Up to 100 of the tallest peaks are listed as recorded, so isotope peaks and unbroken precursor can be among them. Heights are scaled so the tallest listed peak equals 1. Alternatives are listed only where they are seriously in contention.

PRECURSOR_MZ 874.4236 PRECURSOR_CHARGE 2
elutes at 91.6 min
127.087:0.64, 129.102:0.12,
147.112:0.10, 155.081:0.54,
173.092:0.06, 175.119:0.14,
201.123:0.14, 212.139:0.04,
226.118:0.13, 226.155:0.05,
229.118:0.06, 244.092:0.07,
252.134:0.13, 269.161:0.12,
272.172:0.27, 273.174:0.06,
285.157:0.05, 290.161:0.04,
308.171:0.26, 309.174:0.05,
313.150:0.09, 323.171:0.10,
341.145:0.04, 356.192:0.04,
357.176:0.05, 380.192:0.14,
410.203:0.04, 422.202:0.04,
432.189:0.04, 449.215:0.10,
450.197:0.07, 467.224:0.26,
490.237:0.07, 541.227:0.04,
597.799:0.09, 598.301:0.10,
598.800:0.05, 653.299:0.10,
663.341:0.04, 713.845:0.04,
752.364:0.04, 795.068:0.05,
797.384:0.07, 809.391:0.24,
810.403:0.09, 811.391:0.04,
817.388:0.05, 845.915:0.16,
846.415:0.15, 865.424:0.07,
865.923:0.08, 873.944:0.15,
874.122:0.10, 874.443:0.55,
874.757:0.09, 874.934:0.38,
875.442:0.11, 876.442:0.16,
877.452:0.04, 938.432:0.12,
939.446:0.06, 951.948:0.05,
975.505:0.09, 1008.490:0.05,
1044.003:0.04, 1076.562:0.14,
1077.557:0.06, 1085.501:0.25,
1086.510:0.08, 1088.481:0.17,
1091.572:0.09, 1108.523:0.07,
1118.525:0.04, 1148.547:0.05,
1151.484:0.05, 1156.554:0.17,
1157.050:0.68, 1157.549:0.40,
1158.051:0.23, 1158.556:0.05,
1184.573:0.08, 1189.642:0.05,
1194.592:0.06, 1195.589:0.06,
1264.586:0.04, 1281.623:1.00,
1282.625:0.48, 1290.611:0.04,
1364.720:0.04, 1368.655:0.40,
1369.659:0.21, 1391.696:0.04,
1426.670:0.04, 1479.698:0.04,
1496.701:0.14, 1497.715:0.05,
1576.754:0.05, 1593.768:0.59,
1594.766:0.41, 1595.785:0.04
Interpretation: GPPQSPVFEGVYNNSR
Certainty: 99%
Modifications: none
Theoretical neutral mass: 1746.8325 Da
Precursor mass error: +0.1 ppm
Share of listed intensity explained: 52%
Cleavages seen: 13 of 15
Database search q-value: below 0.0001
Residues whose order the peaks leave open: N13-S15
Interpreted peaks: a2 = 127.087, b2 = 155.081, y1 = 175.119, int. PQ = 226.118, b3 = 252.134, int. PQS = 313.150, int. PPQ = 323.171, b4 = 380.192, int. PPQS = 410.203, b5-H2O = 449.215, b5-NH3 = 450.197, b5 = 467.224, y4 = 490.237, y5 = 653.299, b7 = 663.341, y6 = 752.364, y14²⁺ = 797.384, y7 = 809.391, y15²⁺ = 845.915, y15²⁺+i = 846.415, p-H2O²⁺ = 865.424, p-H2O²⁺+i = 865.923, y8 = 938.432, y9 = 1085.501, y9+i = 1086.510, y10 = 1184.573, y11-NH3 = 1264.586, y11 = 1281.623, y11+i = 1282.625, y12 = 1368.655, y12+i = 1369.659, y13-NH3 = 1479.698, y13 = 1496.701, y13+i = 1497.715, y14 = 1593.768, y14+i = 1594.766

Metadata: Species in the dataset: Homo sapiens and Mus musculus. Digestion protease: trypsin. Spectra from Q Exactive.